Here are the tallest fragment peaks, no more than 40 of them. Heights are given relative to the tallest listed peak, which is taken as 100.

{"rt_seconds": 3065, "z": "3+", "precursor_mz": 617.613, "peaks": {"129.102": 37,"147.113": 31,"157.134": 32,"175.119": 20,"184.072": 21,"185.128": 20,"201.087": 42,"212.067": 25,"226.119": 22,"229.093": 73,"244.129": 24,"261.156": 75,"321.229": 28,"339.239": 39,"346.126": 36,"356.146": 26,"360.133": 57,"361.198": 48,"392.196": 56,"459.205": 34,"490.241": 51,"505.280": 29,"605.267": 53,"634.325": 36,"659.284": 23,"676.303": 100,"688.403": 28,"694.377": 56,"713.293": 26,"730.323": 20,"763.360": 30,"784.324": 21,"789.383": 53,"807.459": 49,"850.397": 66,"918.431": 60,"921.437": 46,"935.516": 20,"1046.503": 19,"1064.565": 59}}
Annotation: 129.10 (y1-H2O+), 147.11 (y1+), 184.07 (b2-H2O+), 244.13 (y2-NH3+), 261.16 (y2+), 392.20 (y3+), 505.28 (y4+), 634.33 (y5+), 763.36 (y6+)
Rank 1: SNMVEAAAEANEELMNK
P(correct): 0.90
Close rivals: none in contention
Modified residues: none; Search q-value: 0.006

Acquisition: The sample was digested using trypsin. The instrument in this experiment was Q Exactive.